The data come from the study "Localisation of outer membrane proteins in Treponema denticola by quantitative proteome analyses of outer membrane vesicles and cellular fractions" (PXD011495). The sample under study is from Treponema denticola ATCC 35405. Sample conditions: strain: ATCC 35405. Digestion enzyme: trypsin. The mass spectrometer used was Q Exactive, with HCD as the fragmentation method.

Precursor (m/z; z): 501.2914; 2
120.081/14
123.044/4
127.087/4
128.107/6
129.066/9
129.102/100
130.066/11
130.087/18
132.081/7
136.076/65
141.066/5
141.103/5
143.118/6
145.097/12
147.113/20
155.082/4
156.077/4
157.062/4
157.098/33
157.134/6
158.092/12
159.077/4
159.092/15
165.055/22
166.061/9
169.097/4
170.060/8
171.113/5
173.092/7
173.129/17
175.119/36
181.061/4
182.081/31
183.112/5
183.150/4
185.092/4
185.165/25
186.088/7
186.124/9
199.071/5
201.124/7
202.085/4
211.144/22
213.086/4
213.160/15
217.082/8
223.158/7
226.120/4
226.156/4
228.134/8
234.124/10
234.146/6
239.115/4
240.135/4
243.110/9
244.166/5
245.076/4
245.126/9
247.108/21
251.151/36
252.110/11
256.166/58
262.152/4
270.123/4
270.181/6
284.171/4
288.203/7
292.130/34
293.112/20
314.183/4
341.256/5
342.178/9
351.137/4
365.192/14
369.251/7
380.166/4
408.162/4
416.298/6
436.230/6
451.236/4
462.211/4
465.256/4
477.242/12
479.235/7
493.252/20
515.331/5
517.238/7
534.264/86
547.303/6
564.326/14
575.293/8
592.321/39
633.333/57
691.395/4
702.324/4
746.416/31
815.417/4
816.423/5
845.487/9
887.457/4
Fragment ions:
ion	m/z
y1 +R	175.119
y2 +S	262.152
y5 +GGT	477.242
y6 +G	534.264
y7 +V	633.333
y8 +L	746.416
y9 +V	845.487
b2 +GV	157.098
b3 +V	256.166
b4 +L	369.251
y1-NH3	158.092
y2-NH3	245.126
y6-NH3	517.238
a2	129.102
a4	341.256
internal LVG	270.181
Putative peptide: GVVLVGGGTSR
Estimated confidence: confident, 99%
Modified residues: none
Chemical formula: C42H76N14O14
Calculated mass: 1000.5665 Da
Error: +1.7 ppm
Taxon: Treponema denticola